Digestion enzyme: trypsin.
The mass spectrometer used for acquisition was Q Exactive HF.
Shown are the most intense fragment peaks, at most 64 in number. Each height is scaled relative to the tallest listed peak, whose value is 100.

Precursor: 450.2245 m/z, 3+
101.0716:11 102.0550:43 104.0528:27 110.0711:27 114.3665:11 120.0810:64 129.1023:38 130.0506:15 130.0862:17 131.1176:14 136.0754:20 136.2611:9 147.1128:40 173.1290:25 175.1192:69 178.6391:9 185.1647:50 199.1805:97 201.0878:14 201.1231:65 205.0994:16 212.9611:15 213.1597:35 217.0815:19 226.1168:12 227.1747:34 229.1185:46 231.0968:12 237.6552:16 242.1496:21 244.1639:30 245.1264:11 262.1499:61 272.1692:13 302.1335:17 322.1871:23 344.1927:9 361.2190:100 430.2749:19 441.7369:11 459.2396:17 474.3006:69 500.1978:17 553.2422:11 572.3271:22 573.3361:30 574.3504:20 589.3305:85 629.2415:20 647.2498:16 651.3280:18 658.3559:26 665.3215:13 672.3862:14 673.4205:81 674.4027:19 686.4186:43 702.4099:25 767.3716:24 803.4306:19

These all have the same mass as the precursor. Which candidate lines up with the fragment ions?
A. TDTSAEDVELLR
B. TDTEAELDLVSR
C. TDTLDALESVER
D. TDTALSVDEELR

B, that is, TDTEAELDLVSR.

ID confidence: 99%
Fragment assignments:
175.1192	y1
262.1499	y2
361.2190	y3
474.3006	y4
237.6552	y4(2+)
589.3305	y5
702.4099	y6
217.0815	b2
647.2498	b6
245.1264	y2-17
344.1927	y3-17
500.1978	b5-18
629.2415	b6-18
302.1335	TEA internal
102.0550	immonium E